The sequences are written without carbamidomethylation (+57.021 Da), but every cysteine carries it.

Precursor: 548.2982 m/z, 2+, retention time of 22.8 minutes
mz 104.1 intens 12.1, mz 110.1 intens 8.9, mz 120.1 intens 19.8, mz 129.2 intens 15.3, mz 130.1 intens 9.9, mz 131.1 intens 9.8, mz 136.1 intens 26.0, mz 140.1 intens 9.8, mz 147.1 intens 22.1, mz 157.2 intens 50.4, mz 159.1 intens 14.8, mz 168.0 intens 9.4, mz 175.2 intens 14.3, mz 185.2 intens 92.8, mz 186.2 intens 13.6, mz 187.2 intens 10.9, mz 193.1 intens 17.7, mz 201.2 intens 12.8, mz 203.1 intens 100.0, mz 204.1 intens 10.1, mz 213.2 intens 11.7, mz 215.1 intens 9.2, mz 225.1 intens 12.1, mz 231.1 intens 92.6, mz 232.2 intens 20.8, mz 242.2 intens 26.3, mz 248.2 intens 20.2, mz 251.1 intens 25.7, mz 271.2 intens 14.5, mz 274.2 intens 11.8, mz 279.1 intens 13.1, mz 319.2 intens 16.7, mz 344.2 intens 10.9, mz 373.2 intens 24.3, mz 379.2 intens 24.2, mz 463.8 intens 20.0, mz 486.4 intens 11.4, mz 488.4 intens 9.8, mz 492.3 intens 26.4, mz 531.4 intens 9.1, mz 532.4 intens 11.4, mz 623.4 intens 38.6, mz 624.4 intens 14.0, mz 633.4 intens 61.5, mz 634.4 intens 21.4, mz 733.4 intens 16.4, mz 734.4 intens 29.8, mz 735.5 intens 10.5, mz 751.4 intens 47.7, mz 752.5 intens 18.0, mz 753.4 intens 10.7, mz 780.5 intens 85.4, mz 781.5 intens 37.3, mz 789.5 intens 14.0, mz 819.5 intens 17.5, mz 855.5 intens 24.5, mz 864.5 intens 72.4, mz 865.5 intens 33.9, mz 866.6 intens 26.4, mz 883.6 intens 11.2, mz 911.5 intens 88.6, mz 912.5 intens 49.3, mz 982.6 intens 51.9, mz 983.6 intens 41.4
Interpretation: IAMFTNVTAK (confidence 99%)
Modified residues: none
Theoretical neutral mass: 1094.5794 Da
Explained intensity: 40%
From protein: CTP synthase (pyrG, A9A2A4)
Residues: 226-235
Taxon: Nitrosopumilus maritimus
Order taken from the database: N6-V7, T8-A9
Annotation: [(104.1, "Imm-M"), (120.1, "Imm-F"), (129.2, "y1-H2O"), (147.1, "y1"), (157.2, "a2"), (185.2, "b2"), (201.2, "y2-NH3"), (319.2, "y3"), (532.4, "y5"), (633.4, "y6"), (634.4, "y6 isotope"), (780.5, "y7"), (781.5, "y7 isotope"), (911.5, "y8"), (912.5, "y8 isotope"), (982.6, "y9"), (983.6, "y9 isotope")]

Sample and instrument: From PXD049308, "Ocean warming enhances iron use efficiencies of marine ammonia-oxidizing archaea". The specimen is from Nitrosopumilus maritimus SCM1. Sample conditions: strain: SCM1; material: whole cells; medium: trace metal clean medium with 1 mM ammonia. Protease used: trypsin. Tandem mass spectra were obtained on Orbitrap Fusion. MS2 resolution: low (0.5 m/z tolerance).